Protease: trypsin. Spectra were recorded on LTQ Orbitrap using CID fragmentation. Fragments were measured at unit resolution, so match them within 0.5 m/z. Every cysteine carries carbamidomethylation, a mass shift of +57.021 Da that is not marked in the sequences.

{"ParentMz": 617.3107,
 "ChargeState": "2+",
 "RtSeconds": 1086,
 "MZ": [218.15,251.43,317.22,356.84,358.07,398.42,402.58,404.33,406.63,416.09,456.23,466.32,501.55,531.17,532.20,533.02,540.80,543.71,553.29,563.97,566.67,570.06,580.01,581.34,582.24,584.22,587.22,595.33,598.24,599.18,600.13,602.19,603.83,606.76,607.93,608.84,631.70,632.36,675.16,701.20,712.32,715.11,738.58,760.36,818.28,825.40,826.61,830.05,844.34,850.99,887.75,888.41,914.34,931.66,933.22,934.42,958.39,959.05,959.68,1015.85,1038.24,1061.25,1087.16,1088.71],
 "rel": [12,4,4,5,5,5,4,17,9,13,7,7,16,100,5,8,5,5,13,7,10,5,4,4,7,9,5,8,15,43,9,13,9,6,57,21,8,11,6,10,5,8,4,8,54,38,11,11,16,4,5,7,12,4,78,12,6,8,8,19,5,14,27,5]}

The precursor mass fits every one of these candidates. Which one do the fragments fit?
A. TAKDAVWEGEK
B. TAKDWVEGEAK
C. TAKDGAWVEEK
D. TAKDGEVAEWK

Best fit: B

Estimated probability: 0.99
Peak identities: y9^2 at 531.17; y8 at 933.22; parent-18^2 at 607.93; y7 at 818.28; b10 at 1087.16; y4 at 404.33; y9 at 1061.25; b5 at 602.19; b4 at 416.09; y2 at 218.15; y6 at 632.36; b7 at 830.05; y10^2 at 566.67; b6 at 701.20; b5-18 at 584.22; y5 at 533.02